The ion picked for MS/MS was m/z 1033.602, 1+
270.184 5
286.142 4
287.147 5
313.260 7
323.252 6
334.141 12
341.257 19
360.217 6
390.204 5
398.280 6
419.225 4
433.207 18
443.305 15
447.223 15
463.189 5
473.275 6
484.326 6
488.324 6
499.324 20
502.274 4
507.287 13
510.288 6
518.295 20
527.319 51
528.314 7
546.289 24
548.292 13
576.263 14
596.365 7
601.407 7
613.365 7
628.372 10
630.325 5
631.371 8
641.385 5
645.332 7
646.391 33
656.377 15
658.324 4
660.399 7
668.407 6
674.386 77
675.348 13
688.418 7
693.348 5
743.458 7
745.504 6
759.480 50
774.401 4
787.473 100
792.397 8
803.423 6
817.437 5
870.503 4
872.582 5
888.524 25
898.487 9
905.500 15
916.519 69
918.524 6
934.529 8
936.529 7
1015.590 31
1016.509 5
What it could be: {"KLVGEFLEV": 0.99}
Mods: none
Elemental formula: C49H80N10O14
Explained intensity: 70%
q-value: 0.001
Residues the ladder does not order: L2-V3
Assignments: y3 (360.217), y4 (507.287), y6 (693.348), y8 (905.500), b3 (341.257), b4 (398.280), b5 (527.319), b6 (674.386), b7 (787.473), b8 (916.519), y6-H2O (675.348), y7-H2O (774.401), b5-NH3 (510.288), b6-H2O (656.377), b8-H2O (898.487), a3 (313.260), a5 (499.324), a6 (646.391), a7 (759.480), a8 (888.524), parent-H2O (1015.590), internal-LVG (270.184), internal-VGE (286.142), internal-GEF (334.141), internal-EFL (390.204), internal-VGEF (433.207), internal-GEFL (447.223), b5 iso1 (528.314)

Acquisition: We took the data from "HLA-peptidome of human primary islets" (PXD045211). Taxon: Homo sapiens. Sample details: material: pancreatic islets; clinical group: non-diabetic donor; treatment: none (untreated); extract: HLA class I-bound peptides (W6/32 immunoprecipitation). No protease step here; the peptides were measured undigested. Instrument | timsTOF SCP.